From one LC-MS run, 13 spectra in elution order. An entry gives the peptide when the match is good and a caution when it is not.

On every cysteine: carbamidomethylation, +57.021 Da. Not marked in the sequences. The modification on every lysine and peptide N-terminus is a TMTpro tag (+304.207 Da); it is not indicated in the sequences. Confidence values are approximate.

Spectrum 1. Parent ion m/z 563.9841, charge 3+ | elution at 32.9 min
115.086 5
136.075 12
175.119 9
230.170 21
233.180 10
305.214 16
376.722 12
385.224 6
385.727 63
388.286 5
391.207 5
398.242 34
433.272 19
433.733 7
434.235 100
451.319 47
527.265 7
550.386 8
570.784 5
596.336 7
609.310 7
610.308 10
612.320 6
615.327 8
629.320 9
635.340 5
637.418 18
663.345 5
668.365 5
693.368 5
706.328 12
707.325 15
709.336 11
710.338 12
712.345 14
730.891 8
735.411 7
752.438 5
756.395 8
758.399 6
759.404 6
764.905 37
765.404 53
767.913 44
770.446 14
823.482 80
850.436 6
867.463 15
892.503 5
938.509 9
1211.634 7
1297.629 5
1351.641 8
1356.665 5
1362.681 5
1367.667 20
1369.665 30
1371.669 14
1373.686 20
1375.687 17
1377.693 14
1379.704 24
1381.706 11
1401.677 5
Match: QYRN(+0.98)GESVK
Confidence: almost certain
Ion assignments: 434.235 -> b4^2, 823.482 -> y5, 451.319 -> y1, 433.272 -> b1, 637.418 -> y3, 305.214 -> whole tag, 867.463 -> b4, 136.075 -> immonium Y, 376.722 -> b3^2, 938.509 -> y6, 550.386 -> y2, 596.336 -> b2, 735.411 -> b3-17, 527.265 -> b6^2, 850.436 -> b4-17, 570.784 -> b7^2, 752.438 -> b3

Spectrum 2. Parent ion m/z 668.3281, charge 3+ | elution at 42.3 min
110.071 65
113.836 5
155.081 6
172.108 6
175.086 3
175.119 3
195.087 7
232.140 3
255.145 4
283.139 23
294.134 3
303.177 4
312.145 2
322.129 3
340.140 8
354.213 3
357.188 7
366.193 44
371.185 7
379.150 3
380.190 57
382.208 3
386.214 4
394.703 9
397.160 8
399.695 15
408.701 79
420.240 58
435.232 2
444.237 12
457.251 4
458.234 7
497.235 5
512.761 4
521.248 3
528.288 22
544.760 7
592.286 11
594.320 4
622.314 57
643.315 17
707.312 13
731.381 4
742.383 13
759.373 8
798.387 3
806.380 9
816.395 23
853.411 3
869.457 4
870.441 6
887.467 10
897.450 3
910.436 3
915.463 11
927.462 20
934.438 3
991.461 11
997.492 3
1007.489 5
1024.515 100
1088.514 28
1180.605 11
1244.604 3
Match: DW(+15.99)HGVPGQVDAAM(+15.99)AGR
Confidence: more likely than not
Ion assignments: 1024.515 -> y11-64, 408.701 -> b4^2, 110.071 -> immonium H, 420.240 -> b1, 380.190 -> b3^2, 622.314 -> b2, 1088.514 -> y11, 816.395 -> b4, 283.139 -> internal PGQ, 528.288 -> y6-64, 927.462 -> y10-64, 643.315 -> y7-64, 399.695 -> b4-18^2, 707.312 -> y7, 742.383 -> y8-64, 915.463 -> b5, 1180.605 -> y13-64, 991.461 -> y10, 592.286 -> y6, 887.467 -> a5, 806.380 -> y8, 759.373 -> b3, 340.140 -> internal W(+15.99)H, 397.160 -> internal W(+15.99)HG, 195.087 -> internal HG, 458.234 -> b5^2, 371.185 -> b3-18^2, 544.760 -> y11^2, 870.441 -> y9-64, 155.081 -> internal PG, 497.235 -> internal PGQVD, 594.320 -> a2, 457.251 -> y5-64, 512.761 -> y11-64^2, 731.381 -> a3, 386.214 -> y4-64, 303.177 -> y3, 382.208 -> internal VPGQ, 521.248 -> y5, 175.119 -> y1, 798.387 -> b4-18, 232.140 -> y2, 897.450 -> b5-18, 1244.604 -> y13, 934.438 -> y9, 312.145 -> internal W(+15.99)H-28

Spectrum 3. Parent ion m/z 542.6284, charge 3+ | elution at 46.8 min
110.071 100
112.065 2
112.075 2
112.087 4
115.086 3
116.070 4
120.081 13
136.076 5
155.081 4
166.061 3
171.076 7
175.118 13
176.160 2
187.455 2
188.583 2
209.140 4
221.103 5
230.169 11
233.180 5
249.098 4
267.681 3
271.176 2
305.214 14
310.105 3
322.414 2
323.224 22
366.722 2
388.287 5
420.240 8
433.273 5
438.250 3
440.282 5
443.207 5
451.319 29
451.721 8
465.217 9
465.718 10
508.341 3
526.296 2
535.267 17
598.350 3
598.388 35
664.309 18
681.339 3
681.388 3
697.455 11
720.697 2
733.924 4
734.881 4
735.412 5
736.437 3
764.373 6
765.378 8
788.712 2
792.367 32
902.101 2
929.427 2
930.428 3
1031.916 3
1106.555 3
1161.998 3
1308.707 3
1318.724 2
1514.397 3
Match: DN(+0.98)EQHVFK
Confidence: almost certain
Ion assignments: 110.071 -> immonium H, 598.388 -> y2, 792.367 -> b4, 451.319 -> y1, 664.309 -> b3, 535.267 -> b2, 305.214 -> whole tag, 120.081 -> immonium F, 697.455 -> y3, 465.718 -> b5^2+i, 465.217 -> b5^2, 420.240 -> b1, 764.373 -> a4, 929.427 -> b5

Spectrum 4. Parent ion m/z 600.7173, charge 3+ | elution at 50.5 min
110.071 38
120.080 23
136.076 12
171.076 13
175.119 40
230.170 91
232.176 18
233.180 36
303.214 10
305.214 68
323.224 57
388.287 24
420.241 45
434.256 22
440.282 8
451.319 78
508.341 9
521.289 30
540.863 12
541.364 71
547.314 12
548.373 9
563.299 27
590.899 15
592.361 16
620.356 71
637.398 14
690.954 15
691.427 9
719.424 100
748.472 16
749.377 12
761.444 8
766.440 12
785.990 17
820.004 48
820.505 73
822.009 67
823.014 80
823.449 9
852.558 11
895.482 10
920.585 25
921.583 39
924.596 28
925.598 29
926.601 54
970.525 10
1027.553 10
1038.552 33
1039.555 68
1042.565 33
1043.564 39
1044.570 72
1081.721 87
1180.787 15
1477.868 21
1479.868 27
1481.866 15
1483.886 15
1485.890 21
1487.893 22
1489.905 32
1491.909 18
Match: N(+0.98)TVVPTKK
Confidence: almost certain
Ion assignments: 719.424 -> b4, 1081.721 -> y4, 451.319 -> y1, 541.364 -> y4^2, 620.356 -> b3, 305.214 -> whole tag, 420.241 -> b1, 521.289 -> b2, 592.361 -> a3, 590.899 -> y5^2, 690.954 -> y7^2, 1180.787 -> y5, 691.427 -> a4

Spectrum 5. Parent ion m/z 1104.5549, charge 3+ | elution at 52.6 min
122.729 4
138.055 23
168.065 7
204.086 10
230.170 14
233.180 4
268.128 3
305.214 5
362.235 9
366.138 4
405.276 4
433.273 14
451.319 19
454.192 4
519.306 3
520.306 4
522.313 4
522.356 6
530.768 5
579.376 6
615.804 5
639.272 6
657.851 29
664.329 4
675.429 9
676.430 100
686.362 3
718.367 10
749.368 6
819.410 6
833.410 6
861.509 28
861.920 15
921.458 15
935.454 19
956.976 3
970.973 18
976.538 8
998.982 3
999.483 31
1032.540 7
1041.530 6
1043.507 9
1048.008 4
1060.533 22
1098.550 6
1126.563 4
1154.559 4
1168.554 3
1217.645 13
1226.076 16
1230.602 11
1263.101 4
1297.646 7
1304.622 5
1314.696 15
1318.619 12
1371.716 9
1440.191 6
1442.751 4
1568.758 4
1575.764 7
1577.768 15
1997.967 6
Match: GAP(+15.99)GDRGEP(+15.99)GPP(+15.99)GPAGFAGPP(+15.99)GADGQPGAK
Confidence: more likely than not
Ion assignments: 676.430 -> y4, 999.483 -> b19^2, 657.851 -> y11^2, 861.509 -> y6, 1060.533 -> b8, 451.319 -> y1, 935.454 -> b17^2, 970.973 -> b18^2, 1226.076 -> b24^2, 861.920 -> b16^2, 1314.696 -> y11, 433.273 -> b2, 1217.645 -> y10, 1318.619 -> b26^2, 1230.602 -> b10, 718.367 -> b5, 1371.716 -> y12, 1043.507 -> b8-17, 362.235 -> b1, 976.538 -> y7, 1297.646 -> y25^2, 1032.540 -> a8, 749.368 -> b13^2, 579.376 -> y3, 1997.967 -> b19, 1098.550 -> parent-18^3, 1440.191 -> y28^2, 522.356 -> y2, 833.410 -> b15^2, 1041.530 -> y20^2, 305.214 -> whole tag, 530.768 -> b8^2, 615.804 -> b10^2, 1048.008 -> b20^2, 1126.563 -> y22^2, 1442.751 -> y13, 454.192 -> internal PP(+15.99)GAD, 664.329 -> b11^2, 405.276 -> a2, 268.128 -> internal P(+15.99)GP, 1168.554 -> b23^2, 686.362 -> y12^2

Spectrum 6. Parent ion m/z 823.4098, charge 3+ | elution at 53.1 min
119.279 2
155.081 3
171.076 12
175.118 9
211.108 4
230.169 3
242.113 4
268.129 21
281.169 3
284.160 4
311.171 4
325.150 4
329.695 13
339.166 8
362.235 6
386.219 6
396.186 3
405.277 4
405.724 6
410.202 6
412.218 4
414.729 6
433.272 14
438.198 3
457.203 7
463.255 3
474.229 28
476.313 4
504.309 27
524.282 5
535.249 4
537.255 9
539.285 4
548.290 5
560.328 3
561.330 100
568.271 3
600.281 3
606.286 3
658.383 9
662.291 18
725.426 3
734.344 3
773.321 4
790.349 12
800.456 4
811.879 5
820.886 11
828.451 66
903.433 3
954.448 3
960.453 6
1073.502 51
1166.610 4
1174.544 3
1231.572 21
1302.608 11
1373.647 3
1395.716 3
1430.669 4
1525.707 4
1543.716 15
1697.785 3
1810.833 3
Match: GAAGPP(+15.99)GPP(+15.99)GAAGTP(+15.99)GLQGMP(+15.99)GER
Confidence: more likely than not
Ion assignments: 561.330 -> b4, 828.451 -> b7, 1073.502 -> y10, 474.229 -> y4, 504.309 -> b3, 268.129 -> internal GPP(+15.99), 1231.572 -> y12, 662.291 -> y6, 1543.716 -> y16, 433.272 -> b2, 171.076 -> internal P(+15.99)G, 790.349 -> y7, 820.886 -> y17^2, 1302.608 -> y13, 537.255 -> y10^2, 658.383 -> b5, 175.118 -> y1, 339.166 -> internal AGPP(+15.99), 457.203 -> y4-17, 960.453 -> y9, 362.235 -> b1, 410.202 -> internal PP(+15.99)GAA, 811.879 -> y17-18^2, 1430.669 -> y15, 412.218 -> internal P(+15.99)GLQ, 535.249 -> internal PP(+15.99)GPP(+15.99)G, 405.277 -> a2, 211.108 -> internal PP(+15.99), 800.456 -> a7, 1166.610 -> b11, 284.160 -> internal P(+15.99)GL, 242.113 -> internal P(+15.99)GA, 773.321 -> y7-17, 325.150 -> internal GPP(+15.99)G, 476.313 -> a3, 1525.707 -> y16-18, 155.081 -> internal GP, 1174.544 -> y11, 903.433 -> y8, 1810.833 -> y19, 1373.647 -> y14, 1395.716 -> b14, 954.448 -> y20^2, 438.198 -> internal P(+15.99)GPP(+15.99)G, 600.281 -> internal P(+15.99)GLQGM, 1697.785 -> y18

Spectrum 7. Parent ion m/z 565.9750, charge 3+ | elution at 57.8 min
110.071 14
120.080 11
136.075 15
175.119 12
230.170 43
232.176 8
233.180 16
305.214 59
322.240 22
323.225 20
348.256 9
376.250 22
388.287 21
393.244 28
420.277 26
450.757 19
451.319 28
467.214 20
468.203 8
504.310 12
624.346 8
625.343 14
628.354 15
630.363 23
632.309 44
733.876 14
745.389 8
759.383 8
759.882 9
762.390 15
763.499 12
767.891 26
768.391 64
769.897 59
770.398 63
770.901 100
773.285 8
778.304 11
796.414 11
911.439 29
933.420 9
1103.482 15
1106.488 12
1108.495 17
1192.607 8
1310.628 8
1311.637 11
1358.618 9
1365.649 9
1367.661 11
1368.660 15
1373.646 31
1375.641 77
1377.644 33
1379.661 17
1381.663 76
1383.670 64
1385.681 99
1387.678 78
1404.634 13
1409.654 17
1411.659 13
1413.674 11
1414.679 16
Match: AQYEDIAQK with a sodium ion in place of a proton (+21.982 Da); the site is not settled
Confidence: about even
Ion assignments: 305.214 -> whole tag, 451.319 -> y1, 376.250 -> b1, 450.757 -> y5^2, 136.075 -> immonium Y, 763.499 -> y4, 504.310 -> b2, 796.414 -> b4, 933.420 -> b5, 348.256 -> a1, 1192.607 -> y7

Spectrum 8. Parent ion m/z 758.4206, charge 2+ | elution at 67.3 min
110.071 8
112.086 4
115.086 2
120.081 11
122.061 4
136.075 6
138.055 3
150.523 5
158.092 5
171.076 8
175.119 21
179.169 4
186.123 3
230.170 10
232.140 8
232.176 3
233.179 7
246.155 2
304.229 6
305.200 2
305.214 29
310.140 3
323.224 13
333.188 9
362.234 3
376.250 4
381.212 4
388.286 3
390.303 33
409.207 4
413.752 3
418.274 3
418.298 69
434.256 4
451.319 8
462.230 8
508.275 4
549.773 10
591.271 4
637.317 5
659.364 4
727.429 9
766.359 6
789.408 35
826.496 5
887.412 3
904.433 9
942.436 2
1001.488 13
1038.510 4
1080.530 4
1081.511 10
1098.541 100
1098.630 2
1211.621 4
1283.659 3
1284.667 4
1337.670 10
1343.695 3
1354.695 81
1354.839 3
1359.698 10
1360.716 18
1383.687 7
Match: LPPN(+0.98)VVEESAR
Confidence: almost certain
Ion assignments: 1098.541 -> y10, 418.298 -> b1, 789.408 -> y7, 390.303 -> a1, 305.214 -> whole tag, 175.119 -> y1, 1001.488 -> y9, 549.773 -> y10^2, 1081.511 -> y10-17, 333.188 -> y3, 727.429 -> b4, 904.433 -> y8, 462.230 -> y4, 826.496 -> b5, 637.317 -> internal PPN(+0.98)VVE, 158.092 -> y1-17, 591.271 -> y5, 508.275 -> internal PPN(+0.98)VV, 1080.530 -> y10-18, 409.207 -> internal PPN(+0.98)V, 112.086 -> immonium R-17, 887.412 -> y8-17, 310.140 -> internal PPN(+0.98), 246.155 -> y2

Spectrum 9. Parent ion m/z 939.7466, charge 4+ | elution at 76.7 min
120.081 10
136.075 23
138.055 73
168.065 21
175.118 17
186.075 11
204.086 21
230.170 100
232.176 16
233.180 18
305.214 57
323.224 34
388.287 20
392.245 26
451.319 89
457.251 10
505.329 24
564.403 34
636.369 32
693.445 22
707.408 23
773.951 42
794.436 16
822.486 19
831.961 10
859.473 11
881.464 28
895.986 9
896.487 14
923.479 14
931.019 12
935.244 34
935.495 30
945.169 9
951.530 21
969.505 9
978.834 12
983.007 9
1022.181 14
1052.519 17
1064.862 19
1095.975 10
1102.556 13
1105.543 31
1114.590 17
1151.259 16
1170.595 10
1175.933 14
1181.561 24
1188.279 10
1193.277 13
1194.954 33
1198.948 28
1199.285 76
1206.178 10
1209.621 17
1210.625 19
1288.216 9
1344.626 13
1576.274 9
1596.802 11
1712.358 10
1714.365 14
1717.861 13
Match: SLMASEEEYSTKEDKYEEEIK isolated at M+1
Confidence: almost certain
Ion assignments: 451.319 -> y1, 305.214 -> whole tag, 773.951 -> y7^2, 935.244 -> parent-17^4, 564.403 -> y2, 636.369 -> b3, 935.495 -> parent-17^4+i, 392.245 -> b1, 1181.561 -> b8, 505.329 -> b2, 707.408 -> b4, 136.075 -> immonium Y, 693.445 -> y3, 951.530 -> y5, 822.486 -> y4, 1114.590 -> y6, 1052.519 -> b7, 794.436 -> b5, 896.487 -> y9^2+i, 923.479 -> b6, 1344.626 -> b9, 1206.178 -> y12^2, 895.986 -> y9^2, 983.007 -> b12^2

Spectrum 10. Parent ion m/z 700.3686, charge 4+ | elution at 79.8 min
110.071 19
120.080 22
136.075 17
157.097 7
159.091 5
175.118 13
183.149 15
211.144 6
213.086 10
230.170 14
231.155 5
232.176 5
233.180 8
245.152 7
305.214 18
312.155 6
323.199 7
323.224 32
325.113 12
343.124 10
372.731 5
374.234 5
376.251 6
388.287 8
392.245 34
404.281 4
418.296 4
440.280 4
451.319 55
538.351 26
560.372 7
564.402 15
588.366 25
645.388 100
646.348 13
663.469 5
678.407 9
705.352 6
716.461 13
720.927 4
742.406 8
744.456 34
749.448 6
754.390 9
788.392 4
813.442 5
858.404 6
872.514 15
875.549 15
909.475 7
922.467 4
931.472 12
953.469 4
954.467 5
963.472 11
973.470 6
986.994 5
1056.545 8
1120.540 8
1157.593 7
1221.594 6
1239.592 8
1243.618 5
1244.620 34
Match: SPVGVQPILN(+0.98)EHTFCAGM(+15.99)SK isolated at M+1
Confidence: highly likely
Ion assignments: 645.388 -> b4, 451.319 -> y1, 744.456 -> b5, 392.245 -> b1, 538.351 -> y2, 588.366 -> b3, 120.080 -> immonium F, 110.071 -> immonium H, 305.214 -> whole tag, 183.149 -> internal PI-28, 872.514 -> b6, 716.461 -> a5, 931.472 -> y14-64^2, 963.472 -> y14^2, 678.407 -> y4-64, 742.406 -> y4, 1056.545 -> y7-64, 1120.540 -> y7, 909.475 -> y6-64, 1157.593 -> y8-64, 560.372 -> a3, 157.097 -> internal VG, 858.404 -> y12^2, 749.448 -> y5-64, 705.352 -> internal PILN(+0.98)EH, 973.470 -> y6, 211.144 -> internal PI, 1221.594 -> y8, 954.467 -> y14-18^2, 813.442 -> y5

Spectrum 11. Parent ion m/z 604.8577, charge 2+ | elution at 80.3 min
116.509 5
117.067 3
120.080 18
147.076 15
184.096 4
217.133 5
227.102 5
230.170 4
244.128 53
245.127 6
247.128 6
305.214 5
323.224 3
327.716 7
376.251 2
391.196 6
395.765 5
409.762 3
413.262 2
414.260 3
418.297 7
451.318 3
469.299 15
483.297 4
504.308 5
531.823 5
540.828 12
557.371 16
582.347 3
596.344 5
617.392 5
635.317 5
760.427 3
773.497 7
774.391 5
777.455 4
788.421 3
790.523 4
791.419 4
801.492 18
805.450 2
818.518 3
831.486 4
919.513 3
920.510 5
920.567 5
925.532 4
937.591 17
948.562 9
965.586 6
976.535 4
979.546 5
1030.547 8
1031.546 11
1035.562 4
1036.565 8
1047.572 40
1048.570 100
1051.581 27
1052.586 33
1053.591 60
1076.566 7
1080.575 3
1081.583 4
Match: IRPFFPQ
Confidence: highly likely
Ion assignments: 244.128 -> y2, 120.080 -> immonium F, 801.492 -> b4-17, 937.591 -> a5, 557.371 -> b2-17, 147.076 -> y1, 948.562 -> b5-17, 418.297 -> b1, 965.586 -> b5, 391.196 -> y3, 531.823 -> b6^2, 774.391 -> y6-17, 635.317 -> y5, 227.102 -> y2-17, 596.344 -> parent-17^2, 305.214 -> whole tag, 483.297 -> b5^2, 791.419 -> y6, 790.523 -> a4, 818.518 -> b4, 409.762 -> b4^2

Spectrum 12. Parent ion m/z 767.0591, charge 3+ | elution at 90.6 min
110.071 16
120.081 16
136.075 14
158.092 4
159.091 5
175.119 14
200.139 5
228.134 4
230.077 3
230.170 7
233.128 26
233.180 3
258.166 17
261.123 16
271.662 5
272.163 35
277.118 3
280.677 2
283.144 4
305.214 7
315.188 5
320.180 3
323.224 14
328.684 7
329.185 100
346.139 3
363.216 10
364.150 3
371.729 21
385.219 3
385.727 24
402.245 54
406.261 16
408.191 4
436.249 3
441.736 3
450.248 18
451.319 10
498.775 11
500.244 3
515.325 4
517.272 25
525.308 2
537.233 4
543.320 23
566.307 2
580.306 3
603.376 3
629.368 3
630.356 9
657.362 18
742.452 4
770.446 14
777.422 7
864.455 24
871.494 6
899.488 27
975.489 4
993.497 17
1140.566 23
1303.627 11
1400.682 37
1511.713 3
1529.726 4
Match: THNLEPYFESFIN(+0.98)NLR
Confidence: almost certain
Ion assignments: 329.185 -> b3^2, 402.245 -> y3, 1400.682 -> y11, 272.163 -> b2^2, 899.488 -> b5, 233.128 -> internal PY-28, 517.272 -> y4, 385.727 -> b4^2, 864.455 -> y7, 543.320 -> b2, 1140.566 -> y9, 450.248 -> b5^2, 657.362 -> b3, 993.497 -> y8, 110.071 -> immonium H, 261.123 -> internal PY, 120.081 -> immonium F, 406.261 -> b1, 175.119 -> y1, 770.446 -> b4, 136.075 -> immonium Y, 498.775 -> b6^2, 1303.627 -> y10, 630.356 -> y5, 777.422 -> y6, 305.214 -> whole tag, 871.494 -> a5, 200.139 -> internal NL-28, 515.325 -> a2, 742.452 -> a4, 408.191 -> internal PYF, 975.489 -> y8-18, 537.233 -> internal EPYF, 158.092 -> y1-17, 228.134 -> internal NL, 1529.726 -> y12, 230.077 -> internal N(+0.98)N, 320.180 -> b3-18^2, 441.736 -> b5-17^2, 385.219 -> y3-17, 629.368 -> a3, 1511.713 -> y12-18, 500.244 -> y4-17, 346.139 -> internal FES-18, 580.306 -> b7^2, 364.150 -> internal FES, 277.118 -> internal FE, 525.308 -> b2-18

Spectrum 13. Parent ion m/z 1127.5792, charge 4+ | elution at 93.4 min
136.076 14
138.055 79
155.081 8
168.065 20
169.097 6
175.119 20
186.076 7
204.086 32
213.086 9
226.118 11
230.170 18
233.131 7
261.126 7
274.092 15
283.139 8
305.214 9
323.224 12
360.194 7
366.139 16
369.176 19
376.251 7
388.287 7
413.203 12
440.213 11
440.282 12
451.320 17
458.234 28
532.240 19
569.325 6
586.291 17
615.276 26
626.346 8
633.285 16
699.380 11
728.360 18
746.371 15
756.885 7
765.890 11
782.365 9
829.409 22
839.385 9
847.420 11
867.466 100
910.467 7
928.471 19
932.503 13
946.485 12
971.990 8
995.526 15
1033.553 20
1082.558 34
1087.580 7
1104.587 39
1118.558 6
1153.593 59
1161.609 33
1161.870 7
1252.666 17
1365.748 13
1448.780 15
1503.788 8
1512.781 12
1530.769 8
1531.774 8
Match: YTLSYTAGPQGSPLSDPDVQITGNNIM(+15.99)LVASQPALQGPER isolated at M+1
Confidence: more likely than not
Ion assignments: 867.466 -> y8, 1153.593 -> y11, 1104.587 -> b7, 1082.558 -> y10, 1161.609 -> b8, 458.234 -> y4, 175.119 -> y1, 1033.553 -> b6, 1252.666 -> y12, 586.291 -> y5, 995.526 -> y9, 1448.780 -> y14-64, 136.076 -> immonium Y, 932.503 -> b5, 1365.748 -> y13, 1512.781 -> y14, 440.282 -> a1, 413.203 -> internal PLSD, 440.213 -> internal PDVQ, 226.118 -> internal PQ, 699.380 -> y6, 305.214 -> whole tag, 213.086 -> internal DP, 283.139 -> internal GPQ, 1531.774 -> b12+i, 155.081 -> internal GP, 1530.769 -> b12, 261.126 -> internal IM(+15.99), 360.194 -> internal M(+15.99)LV, 233.131 -> internal IM(+15.99)-28, 569.325 -> b2, 169.097 -> internal PA

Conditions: The sample analysed here came from Homo sapiens. Protease: trypsin. Fragment spectra were generated by HCD and measured on Orbitrap Exploris 480.